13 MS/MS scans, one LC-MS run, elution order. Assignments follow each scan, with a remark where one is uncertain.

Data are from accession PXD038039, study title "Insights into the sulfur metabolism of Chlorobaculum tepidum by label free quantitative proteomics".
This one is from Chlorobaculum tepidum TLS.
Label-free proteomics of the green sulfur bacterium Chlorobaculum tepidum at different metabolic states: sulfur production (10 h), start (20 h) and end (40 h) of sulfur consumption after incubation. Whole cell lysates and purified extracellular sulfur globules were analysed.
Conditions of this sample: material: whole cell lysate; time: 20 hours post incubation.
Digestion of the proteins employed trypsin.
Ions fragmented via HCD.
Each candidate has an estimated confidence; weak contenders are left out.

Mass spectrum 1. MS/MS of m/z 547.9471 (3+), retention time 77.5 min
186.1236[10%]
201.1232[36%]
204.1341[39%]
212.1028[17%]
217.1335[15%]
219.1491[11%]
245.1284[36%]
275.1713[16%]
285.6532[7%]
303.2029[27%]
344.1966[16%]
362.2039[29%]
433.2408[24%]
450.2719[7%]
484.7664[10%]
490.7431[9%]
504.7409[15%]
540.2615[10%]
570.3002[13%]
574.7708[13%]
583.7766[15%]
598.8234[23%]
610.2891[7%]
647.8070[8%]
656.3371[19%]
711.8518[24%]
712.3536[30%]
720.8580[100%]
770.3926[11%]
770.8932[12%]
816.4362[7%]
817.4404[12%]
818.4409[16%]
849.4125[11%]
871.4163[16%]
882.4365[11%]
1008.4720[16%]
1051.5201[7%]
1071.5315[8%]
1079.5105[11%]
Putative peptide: TVEDLDRELHASAGK picked at isotope +1, 0.99
PTMs: none
Measured neutral mass: 1640.819 Da (M+1 peak)
Fragment assignments: 204.13 (y2), 275.17 (y3), 362.20 (y4), 433.24 (y5), 570.30 (y6), 285.65 (y6^2+), 484.77 (y9^2+), 598.82 (y11^2+), 656.34 (y12^2+), 720.86 (y13^2+), 770.39 (y14^2+), 201.12 (b2), 1071.53 (b9), 186.12 (y2-H2O), 344.20 (y4-H2O), 711.85 (y13-H2O^2+), 540.26 (b5-H2O), 712.35 (y13-H2O^2+ isotope), 770.89 (y14^2+ isotope)

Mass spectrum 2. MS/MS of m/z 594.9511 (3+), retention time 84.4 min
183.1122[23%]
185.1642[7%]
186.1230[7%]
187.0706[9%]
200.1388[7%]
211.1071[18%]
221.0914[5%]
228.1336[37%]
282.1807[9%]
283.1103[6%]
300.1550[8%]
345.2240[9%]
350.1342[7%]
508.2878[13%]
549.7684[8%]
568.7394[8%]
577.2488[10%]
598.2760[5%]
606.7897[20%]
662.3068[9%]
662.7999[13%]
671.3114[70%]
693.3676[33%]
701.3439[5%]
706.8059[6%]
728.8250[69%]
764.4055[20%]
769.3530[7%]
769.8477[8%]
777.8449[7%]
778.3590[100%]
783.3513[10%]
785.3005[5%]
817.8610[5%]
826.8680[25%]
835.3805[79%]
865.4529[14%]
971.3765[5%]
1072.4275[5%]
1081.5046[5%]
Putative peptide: no reliable match
Measured neutral mass: 1781.831 Da

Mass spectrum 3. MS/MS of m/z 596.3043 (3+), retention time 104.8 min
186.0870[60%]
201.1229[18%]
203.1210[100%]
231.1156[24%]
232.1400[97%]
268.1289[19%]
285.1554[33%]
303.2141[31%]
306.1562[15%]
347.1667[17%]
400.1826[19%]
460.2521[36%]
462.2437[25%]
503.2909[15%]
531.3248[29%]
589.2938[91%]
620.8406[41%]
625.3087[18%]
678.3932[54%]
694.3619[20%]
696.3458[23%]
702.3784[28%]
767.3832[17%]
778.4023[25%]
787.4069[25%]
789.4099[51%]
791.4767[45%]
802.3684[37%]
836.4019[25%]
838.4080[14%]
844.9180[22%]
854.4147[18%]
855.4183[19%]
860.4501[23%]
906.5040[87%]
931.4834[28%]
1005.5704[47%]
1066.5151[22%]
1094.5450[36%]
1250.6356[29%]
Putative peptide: MVPAHGVYAASIEIDGR picked at isotope +1, 0.99
PTMs: none
Measured neutral mass: 1785.891 Da (M+1 peak)
Fragment assignments: 232.14 (y2), 347.17 (y3), 460.25 (y4), 589.29 (y5), 702.38 (y6), 789.41 (y7), 860.45 (y8), 931.48 (y9), 1094.55 (y10), 1250.64 (y12), 778.40 (y15^2+), 231.12 (b2), 855.42 (b8), 1066.52 (b11-H2O), 203.12 (a2), 201.12 (int. SI), 306.16 (int. PAH), 462.24 (int. PAHGV), 625.31 (int. PAHGVY)

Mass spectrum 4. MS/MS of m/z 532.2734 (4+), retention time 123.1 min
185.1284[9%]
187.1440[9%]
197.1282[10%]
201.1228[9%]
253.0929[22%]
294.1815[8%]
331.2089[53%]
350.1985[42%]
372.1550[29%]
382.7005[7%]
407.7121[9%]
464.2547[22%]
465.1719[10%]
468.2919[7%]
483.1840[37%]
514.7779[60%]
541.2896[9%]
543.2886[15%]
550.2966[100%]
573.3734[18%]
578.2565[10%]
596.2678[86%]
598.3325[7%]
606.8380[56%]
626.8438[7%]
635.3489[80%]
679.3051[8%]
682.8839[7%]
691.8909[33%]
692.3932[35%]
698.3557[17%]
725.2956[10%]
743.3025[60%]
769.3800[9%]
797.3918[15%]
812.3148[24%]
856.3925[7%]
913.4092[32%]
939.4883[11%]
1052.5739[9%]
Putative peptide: DHTELM(+15.99)LGLATIDRPDGVR picked at isotope +1, 0.99
PTMs: oxidation on M6
Measured neutral mass: 2125.064 Da (M+1 peak)
Fragment assignments: 331.21 (y3), 543.29 (y5), 350.20 (y6^2+), 407.71 (y7^2+), 464.25 (y8^2+), 514.78 (y9^2+), 550.30 (y10^2+), 606.84 (y11^2+), 635.35 (y12^2+), 691.89 (y13^2+), 253.09 (b2), 483.18 (b4), 596.27 (b5), 743.30 (b6), 372.16 (b6^2+), 856.39 (b7), 913.41 (b8), 797.39 (y7-NH3), 541.29 (y10-H2O^2+), 682.88 (y13-H2O^2+), 465.17 (b4-H2O), 578.26 (b5-H2O), 679.31 (b6-CH4SO), 725.30 (b6-H2O), 185.13 (int. LA), 692.39 (y13^2+ isotope)

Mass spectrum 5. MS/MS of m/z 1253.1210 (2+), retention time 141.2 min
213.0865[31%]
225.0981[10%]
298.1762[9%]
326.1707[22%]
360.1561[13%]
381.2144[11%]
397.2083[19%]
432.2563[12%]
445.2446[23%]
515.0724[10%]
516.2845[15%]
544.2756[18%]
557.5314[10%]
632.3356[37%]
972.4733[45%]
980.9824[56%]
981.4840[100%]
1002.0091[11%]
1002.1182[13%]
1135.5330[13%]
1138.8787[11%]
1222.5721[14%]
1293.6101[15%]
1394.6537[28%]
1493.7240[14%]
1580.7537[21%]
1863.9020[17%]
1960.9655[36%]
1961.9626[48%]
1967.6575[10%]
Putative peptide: FPDIAPPSVSVTASYPGADAETVGR picked at isotope +1, 0.99
PTMs: none
Measured neutral mass: 2504.227 Da (M+1 peak)
Fragment assignments: 432.26 (y4), 632.34 (y6), 972.47 (y10), 1135.53 (y11), 1222.57 (y12), 1293.61 (y13), 1394.65 (y14), 1493.72 (y15), 1580.75 (y16), 1863.90 (y19), 1960.97 (y20), 980.98 (y20^2+), 360.16 (b3), 544.28 (b5), 516.28 (a5), 213.09 (int. PD), 326.17 (int. PDI), 381.21 (int. PPSV), 397.21 (int. PDIA), 981.48 (y20^2+ isotope), 1961.96 (y20 isotope)

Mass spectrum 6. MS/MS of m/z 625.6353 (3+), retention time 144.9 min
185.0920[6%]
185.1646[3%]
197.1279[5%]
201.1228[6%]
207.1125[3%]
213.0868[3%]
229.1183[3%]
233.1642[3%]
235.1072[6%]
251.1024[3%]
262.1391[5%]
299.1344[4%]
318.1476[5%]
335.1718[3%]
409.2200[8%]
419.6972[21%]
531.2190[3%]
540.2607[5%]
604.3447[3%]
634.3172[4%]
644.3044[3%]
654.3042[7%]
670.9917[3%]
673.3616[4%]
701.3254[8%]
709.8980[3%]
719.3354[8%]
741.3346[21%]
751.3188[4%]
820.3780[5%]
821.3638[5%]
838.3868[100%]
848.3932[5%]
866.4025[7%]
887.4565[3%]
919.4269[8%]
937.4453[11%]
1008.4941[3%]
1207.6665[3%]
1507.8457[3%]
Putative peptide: TGGFEGIGFAVPSNMAYR picked at isotope +1, 0.90
PTMs: none
Measured neutral mass: 1873.884 Da (M+1 peak)
Fragment assignments: 409.22 (y3), 540.26 (y4), 654.30 (y5), 741.33 (y6), 838.39 (y7), 419.70 (y7^2+), 1008.49 (y9), 719.34 (b8), 866.40 (b9), 937.45 (b10), 820.38 (y7-H2O), 821.36 (y7-NH3), 531.22 (b6-H2O), 644.30 (b7-H2O), 701.33 (b8-H2O), 848.39 (b9-H2O), 919.43 (b10-H2O), 185.09 (int. PS), 197.13 (int. VP), 207.11 (int. AY-CO), 235.11 (int. AY), 299.13 (int. PSN)

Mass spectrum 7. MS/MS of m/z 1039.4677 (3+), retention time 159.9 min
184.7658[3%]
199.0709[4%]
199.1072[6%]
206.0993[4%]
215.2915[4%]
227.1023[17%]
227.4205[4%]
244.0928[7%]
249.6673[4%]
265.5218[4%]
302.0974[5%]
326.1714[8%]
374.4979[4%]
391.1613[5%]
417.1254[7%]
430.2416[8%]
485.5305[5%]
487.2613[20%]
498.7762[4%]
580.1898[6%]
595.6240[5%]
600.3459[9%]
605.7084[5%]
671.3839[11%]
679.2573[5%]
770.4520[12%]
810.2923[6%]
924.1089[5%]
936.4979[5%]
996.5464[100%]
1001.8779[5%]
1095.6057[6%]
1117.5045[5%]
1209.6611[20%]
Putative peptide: DGEDYVMM(+15.99)DTETFDQINVPEVAIGPASR picked at isotope +1, 0.75; alternatively DGEDYVM(+15.99)MDTETFDQINVPEVAIGPASR picked at isotope +1, 0.10
The fragments leave the site open.
Measured neutral mass: 3115.381 Da (M+1 peak)
Fragment assignments for the leading candidate: 430.24 (y4), 487.26 (y5), 600.35 (y6), 671.38 (y7), 770.45 (y8), 996.55 (y10), 498.78 (y10^2+), 1095.61 (y11), 1209.66 (y12), 302.10 (b3), 417.13 (b4), 580.19 (b5), 679.26 (b6), 810.29 (b7), 199.11 (int. PE-CO), 227.10 (int. PE), 244.09 (int. DQ), 326.17 (int. VPE), 391.16 (int. FDQ)

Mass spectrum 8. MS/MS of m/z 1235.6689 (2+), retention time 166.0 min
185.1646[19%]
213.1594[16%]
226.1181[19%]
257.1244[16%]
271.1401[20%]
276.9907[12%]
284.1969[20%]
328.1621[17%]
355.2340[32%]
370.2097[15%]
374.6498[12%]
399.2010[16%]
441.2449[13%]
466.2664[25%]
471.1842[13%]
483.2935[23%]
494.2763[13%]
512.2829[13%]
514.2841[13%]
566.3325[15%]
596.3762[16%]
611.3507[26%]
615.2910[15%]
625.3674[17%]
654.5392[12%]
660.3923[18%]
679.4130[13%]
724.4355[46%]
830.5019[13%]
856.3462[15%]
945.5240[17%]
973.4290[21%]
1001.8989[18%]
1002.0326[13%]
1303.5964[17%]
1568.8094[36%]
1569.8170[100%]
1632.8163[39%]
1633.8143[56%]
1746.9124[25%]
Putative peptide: IVAAQQLLPQVTM(+15.99)DDAVLTDIAK picked at isotope +1, 0.90
PTMs: oxidation on M13
Measured neutral mass: 2469.323 Da (M+1 peak)
Fragment assignments: 660.39 (y6), 830.50 (y8), 945.52 (y9), 1632.82 (y15), 213.16 (b2), 284.20 (b3), 355.23 (b4), 483.29 (b5), 611.35 (b6), 724.44 (b7), 1568.81 (y15-CH4SO), 466.27 (b5-NH3), 185.16 (a2), 271.14 (int. AAQ), 328.16 (int. AQQ), 370.21 (int. QQL), 399.20 (int. AAQQ), 441.24 (int. AQQL), 1569.82 (y15-CH4SO isotope), 1633.81 (y15 isotope)

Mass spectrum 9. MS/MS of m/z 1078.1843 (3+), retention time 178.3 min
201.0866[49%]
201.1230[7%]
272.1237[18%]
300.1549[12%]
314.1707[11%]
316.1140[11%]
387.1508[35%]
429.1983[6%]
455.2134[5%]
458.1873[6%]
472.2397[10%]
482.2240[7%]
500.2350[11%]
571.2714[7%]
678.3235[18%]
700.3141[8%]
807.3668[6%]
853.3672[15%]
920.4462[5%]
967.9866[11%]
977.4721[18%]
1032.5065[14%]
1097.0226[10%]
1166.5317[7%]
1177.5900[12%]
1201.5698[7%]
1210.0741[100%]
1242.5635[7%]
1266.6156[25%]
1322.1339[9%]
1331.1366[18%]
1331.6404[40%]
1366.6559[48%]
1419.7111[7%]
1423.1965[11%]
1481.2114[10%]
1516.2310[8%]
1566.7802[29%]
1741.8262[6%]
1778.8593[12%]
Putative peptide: AEADIAELPEEERPDFLESLGLEMSGLDR picked at isotope +1, 0.99
PTMs: none
Measured neutral mass: 3231.531 Da (M+1 peak)
Fragment assignments: 678.32 (y6), 807.37 (y7), 920.45 (y8), 977.47 (y9), 1177.59 (y11), 1419.71 (y13), 1566.78 (y14), 1778.86 (y16), 967.99 (y17^2+), 1032.51 (y18^2+), 1097.02 (y19^2+), 1210.07 (y21^2+), 1266.62 (y22^2+), 1331.14 (y23^2+), 1366.66 (y24^2+), 1423.20 (y25^2+), 1516.23 (y27^2+), 201.09 (b2), 272.12 (b3), 387.15 (b4), 500.24 (b5), 571.27 (b6), 700.31 (b7), 1201.57 (y21-NH3^2+), 1322.13 (y23-H2O^2+), 482.22 (b5-H2O), 472.24 (a5), 201.12 (int. SL), 300.15 (int. ADI), 314.17 (int. IAE), 316.11 (int. EAD), 429.20 (int. EADI), 1331.64 (y23^2+ isotope)

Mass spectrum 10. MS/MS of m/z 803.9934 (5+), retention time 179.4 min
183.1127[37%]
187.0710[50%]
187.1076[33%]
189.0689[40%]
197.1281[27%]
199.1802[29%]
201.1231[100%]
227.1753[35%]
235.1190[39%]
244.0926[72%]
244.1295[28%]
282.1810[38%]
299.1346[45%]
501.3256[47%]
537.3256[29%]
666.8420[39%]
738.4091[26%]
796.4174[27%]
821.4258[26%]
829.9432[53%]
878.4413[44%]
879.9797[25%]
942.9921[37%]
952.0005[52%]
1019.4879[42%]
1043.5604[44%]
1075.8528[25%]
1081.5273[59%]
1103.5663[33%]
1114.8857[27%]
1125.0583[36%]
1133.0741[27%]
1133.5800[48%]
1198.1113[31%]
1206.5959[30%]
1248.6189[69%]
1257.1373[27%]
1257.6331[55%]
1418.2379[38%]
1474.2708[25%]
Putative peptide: ISVGEGMVSVGDFSHTFSFEGSVVNLFYYRSDAVRR picked at isotope +1, 0.85
PTMs: none
Measured neutral mass: 4014.931 Da (M+1 peak)
Fragment assignments: 501.33 (y4), 666.84 (y10^2+), 829.94 (y13^2+), 1133.07 (y19^2+), 1206.60 (y20^2+), 1257.14 (y21^2+), 1019.49 (y26^3+), 1081.53 (y28^3+), 201.12 (b2), 821.43 (y13-NH3^2+), 942.99 (y16-NH3^2+), 1248.62 (y21-NH3^2+), 183.11 (b2-H2O), 282.18 (b3-H2O), 187.07 (int. GE), 187.11 (int. SV), 189.07 (int. GM), 244.09 (int. GEG), 244.13 (int. SVG), 1133.58 (y19^2+ isotope), 1257.63 (y21^2+ isotope)

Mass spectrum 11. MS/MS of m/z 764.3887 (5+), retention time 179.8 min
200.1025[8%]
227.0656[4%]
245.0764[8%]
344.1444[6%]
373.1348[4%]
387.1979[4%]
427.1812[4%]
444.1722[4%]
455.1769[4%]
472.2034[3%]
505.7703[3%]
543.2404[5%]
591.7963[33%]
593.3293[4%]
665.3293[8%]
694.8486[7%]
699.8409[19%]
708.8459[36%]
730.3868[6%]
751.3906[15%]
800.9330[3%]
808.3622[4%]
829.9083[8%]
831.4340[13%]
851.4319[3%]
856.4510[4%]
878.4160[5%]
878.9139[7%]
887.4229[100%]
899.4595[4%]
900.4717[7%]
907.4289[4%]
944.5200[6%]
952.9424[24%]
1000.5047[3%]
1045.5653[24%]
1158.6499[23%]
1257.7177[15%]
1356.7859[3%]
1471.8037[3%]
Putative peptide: RTELRPQEGDFSIEDMIAQEDVVITITHEGFIK picked at isotope +1, 0.99
PTMs: none
Measured neutral mass: 3816.907 Da (M+1 peak)
Fragment assignments: 593.33 (y5), 730.39 (y6), 831.43 (y7), 944.52 (y8), 1045.57 (y9), 1158.65 (y10), 1257.72 (y11), 1356.79 (y12), 1471.80 (y13), 800.93 (y14^2+), 900.47 (y16^2+), 387.20 (b3), 505.77 (b8^2+), 591.80 (b10^2+), 665.33 (b11^2+), 708.85 (b12^2+), 829.91 (b14^2+), 887.42 (b15^2+), 952.94 (b16^2+), 856.45 (y15-NH3^2+), 699.84 (b12-H2O^2+), 878.42 (b15-H2O^2+), 878.91 (b15-NH3^2+), 200.10 (int. AQ), 227.07 (int. ED-H2O), 245.08 (int. ED), 344.14 (int. EDV), 373.13 (int. QED), 444.17 (int. AQED), 472.20 (int. QEDV)

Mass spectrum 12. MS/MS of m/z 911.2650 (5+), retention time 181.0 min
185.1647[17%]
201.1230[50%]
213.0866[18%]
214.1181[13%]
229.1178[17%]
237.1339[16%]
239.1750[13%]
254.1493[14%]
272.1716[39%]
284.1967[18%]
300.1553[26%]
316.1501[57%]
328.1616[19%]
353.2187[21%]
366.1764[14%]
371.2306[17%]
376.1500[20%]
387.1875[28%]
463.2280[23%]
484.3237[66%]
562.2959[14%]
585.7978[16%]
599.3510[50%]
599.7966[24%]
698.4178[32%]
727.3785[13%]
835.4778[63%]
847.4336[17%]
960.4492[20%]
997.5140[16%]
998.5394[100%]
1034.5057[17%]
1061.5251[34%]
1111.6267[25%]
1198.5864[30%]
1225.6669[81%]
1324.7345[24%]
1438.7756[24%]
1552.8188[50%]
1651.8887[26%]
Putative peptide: AVISLDAYPDIHVEGVVDHIYYESTLVNNVNIYHVDIVPR picked at isotope +1, 0.85
PTMs: none
Measured neutral mass: 4551.289 Da (M+1 peak)
Fragment assignments: 272.17 (y2), 484.32 (y4), 698.42 (y6), 835.48 (y7), 998.54 (y8), 1111.63 (y9), 1225.67 (y10), 1324.73 (y11), 1438.78 (y12), 1552.82 (y13), 1651.89 (y14), 284.20 (b3), 371.23 (b4), 353.22 (b4-H2O), 201.12 (int. IS), 213.09 (int. PD), 214.12 (int. VN), 229.12 (int. LD), 237.13 (int. HV), 300.16 (int. LDA), 316.15 (int. SLD), 328.16 (int. VNN), 366.18 (int. DIH), 376.15 (int. YPD), 387.19 (int. SLDA), 463.23 (int. PDIH), 562.30 (int. PDIHV)

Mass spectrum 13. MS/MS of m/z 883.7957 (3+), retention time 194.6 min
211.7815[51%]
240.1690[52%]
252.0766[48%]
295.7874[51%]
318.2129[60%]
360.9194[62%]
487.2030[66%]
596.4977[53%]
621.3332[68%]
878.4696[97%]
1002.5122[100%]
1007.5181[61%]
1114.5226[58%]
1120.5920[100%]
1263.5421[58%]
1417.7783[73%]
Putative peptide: QAAFQYGPTPGLPSLLESLGGFLER picked at isotope +1, 0.60
Measured neutral mass: 2648.365 Da (M+1 peak)
Fragment assignments: 621.33 (y5), 878.47 (y8), 1007.52 (y9), 1120.59 (y10), 1417.78 (y13)